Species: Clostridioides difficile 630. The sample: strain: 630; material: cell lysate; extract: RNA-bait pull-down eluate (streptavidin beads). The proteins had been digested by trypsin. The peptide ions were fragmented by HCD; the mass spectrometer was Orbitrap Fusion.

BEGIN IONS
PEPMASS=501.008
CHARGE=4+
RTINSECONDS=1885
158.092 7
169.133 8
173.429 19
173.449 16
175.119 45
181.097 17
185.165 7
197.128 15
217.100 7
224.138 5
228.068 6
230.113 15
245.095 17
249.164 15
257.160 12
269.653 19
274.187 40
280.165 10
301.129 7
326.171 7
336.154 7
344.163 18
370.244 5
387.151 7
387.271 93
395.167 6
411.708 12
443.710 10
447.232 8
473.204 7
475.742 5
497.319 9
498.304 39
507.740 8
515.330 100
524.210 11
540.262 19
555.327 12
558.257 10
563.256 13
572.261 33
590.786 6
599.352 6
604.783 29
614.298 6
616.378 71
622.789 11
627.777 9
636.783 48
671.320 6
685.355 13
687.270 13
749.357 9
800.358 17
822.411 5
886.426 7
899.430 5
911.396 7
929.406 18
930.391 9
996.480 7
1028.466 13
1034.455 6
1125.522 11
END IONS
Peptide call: M[Oxidation]PVELYHAGEEITQLVR
Confidence: high, 99%
Formula: C88H141N23O28S | Monoisotopic mass: 2000.0037 Da | Intensity explained: 68% | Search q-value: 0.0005 | Organism: Clostridioides difficile | Measured neutral mass: 2000.003 Da | Order not shown by the fragments: M1-P2, L5-Y6, A8-G9
Assignments:
- y1, 175.119
- y2, 274.187
- y3, 387.271
- y4, 515.330
- y5, 616.378
- b2, 245.095
- b3, 344.163
- b4, 473.204
- b6, 749.357
- b7(2+), 443.710
- b9(2+), 507.740
- b10(2+), 572.261
- b11(2+), 636.783
- y1-NH3, 158.092
- y2-NH3, 257.160
- y3-NH3, 370.244
- y4-H2O, 497.319
- y4-NH3, 498.304
- y5-NH3, 599.352
- b2-CH4SO, 181.097
- b3-CH4SO, 280.165
- b6-CH4SO, 685.355
- b7-CH4SO, 822.411
- b10-H2O(2+), 563.256
- b11-H2O(2+), 627.777
- a2, 217.100
- internal PV-CO, 169.133
- internal PV, 197.128
- internal TQ, 230.113
- internal YH, 301.129
- internal PVE, 326.171
- internal AGEE, 387.151
- internal HAGE, 395.167